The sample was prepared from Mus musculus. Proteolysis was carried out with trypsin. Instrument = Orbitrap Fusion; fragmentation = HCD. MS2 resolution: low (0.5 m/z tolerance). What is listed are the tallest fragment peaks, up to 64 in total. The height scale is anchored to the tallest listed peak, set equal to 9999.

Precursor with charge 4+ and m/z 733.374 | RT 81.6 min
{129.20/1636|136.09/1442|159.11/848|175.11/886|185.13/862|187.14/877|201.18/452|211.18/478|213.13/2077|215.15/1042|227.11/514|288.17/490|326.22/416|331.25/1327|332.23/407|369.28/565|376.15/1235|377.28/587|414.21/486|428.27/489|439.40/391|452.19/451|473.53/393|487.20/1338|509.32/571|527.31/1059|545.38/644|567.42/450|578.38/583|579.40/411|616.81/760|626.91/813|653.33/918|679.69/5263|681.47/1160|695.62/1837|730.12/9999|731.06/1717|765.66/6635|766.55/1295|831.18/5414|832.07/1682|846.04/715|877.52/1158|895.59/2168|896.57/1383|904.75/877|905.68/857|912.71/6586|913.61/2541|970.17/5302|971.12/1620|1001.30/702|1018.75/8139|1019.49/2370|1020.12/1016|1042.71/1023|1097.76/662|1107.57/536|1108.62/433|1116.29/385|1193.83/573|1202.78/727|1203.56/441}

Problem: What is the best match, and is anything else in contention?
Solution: VDAKLPIGTPDYMAPEVLTVMNEDRR
Probability correct: 99%
Other possibilities: n/a

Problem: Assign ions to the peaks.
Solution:
730.12: y12^2
1018.75: y17^2
765.66: y13^2
912.71: y15^2
831.18: y14^2
970.17: y16^2
679.69: y17^3
895.59: b9
136.09: imm Y
896.57: b9 isotope
331.25: y2
681.47: y11^2
877.52: b9-H2O
527.31: b5
215.15: b2
175.11: y1
187.14: a2
616.81: y10^2
1202.78: y21^2
1097.76: y19^2
509.32: b5-H2O
369.28: b7^2
1107.57: b11
288.17: y4^2
428.27: y3-H2O
414.21: b4
567.42: y9^2
1108.62: b11 isotope